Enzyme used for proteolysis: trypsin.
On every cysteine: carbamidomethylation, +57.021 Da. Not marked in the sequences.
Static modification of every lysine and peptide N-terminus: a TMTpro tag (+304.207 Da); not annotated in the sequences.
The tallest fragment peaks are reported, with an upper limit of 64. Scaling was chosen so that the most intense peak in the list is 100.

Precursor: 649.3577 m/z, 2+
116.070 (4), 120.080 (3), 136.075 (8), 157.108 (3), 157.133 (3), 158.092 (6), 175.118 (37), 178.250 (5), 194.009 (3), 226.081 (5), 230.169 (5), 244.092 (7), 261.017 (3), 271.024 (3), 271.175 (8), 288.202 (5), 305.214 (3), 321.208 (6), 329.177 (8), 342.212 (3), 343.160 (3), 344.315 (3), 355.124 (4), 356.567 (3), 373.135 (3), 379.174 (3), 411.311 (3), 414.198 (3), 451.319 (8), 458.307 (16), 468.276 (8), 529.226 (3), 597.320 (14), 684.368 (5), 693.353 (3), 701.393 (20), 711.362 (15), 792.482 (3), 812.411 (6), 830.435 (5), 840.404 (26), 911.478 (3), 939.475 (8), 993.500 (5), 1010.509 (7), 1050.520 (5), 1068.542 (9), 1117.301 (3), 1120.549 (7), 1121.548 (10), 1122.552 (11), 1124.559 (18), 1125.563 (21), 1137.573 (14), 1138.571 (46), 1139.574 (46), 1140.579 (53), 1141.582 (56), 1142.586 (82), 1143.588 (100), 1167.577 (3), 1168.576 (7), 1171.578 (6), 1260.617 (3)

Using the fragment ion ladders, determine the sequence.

Charge 2+ and m/z 649.3577 put the neutral mass of the precursor at 1296.701 Da.

y series | from C-terminus | start H2O + H+ (19.018):
y1 175.118: +156.100 = R
y2 288.202: +113.084 = L/I
y4 458.307: +170.105 = a gap consistent with A + V, or G + L/I
y6 701.393: +243.086 = a gap consistent with D + Q, or E + N, or G + W
y7 830.435: +129.042 = E
Spacing between the final y ion and MH+: 467.27 = Y with the terminal +304.21

b series, N-terminal residue first, counted from a proton (1.007):
b1 468.276: +467.269 = Y with the terminal +304.21
b2 597.320: +129.044 = E
b3 711.362: +114.042 = N
b4 840.404: +129.042 = E
b5 939.475: +99.071 = V
b6 1010.509: +71.034 = A
Whole peptide (MH+, less water) minus the last b ion: 269.19 = a gap consistent with L/I + R

Answer: the peptide is YENEVALR, with calculated mass 1296.700 Da. The steps do not tell L from I, so the letters chosen there are not shown by the ladders.

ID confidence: almost certain, 99%
Annotation: 136.075 [imm Y] | 157.108 [y1-H2O] | 158.092 [y1-NH3] | 175.118 [y1] | 271.175 [y2-NH3] | 288.202 [y2] | 305.214 [cleaved tag] | 342.212 [y3-NH3] | 343.160 [NEV internal] | 355.124 [ENE-H2O internal] | 373.135 [ENE internal] | 414.198 [NEVA internal] | 458.307 [y4] | 468.276 [b1] | 597.320 [b2] | 684.368 [y6-NH3] | 693.353 [b3-H2O] | 701.393 [y6] | 711.362 [b3] | 812.411 [a4] | 830.435 [y7] | 840.404 [b4] | 911.478 [a5] | 939.475 [b5] | 1010.509 [b6]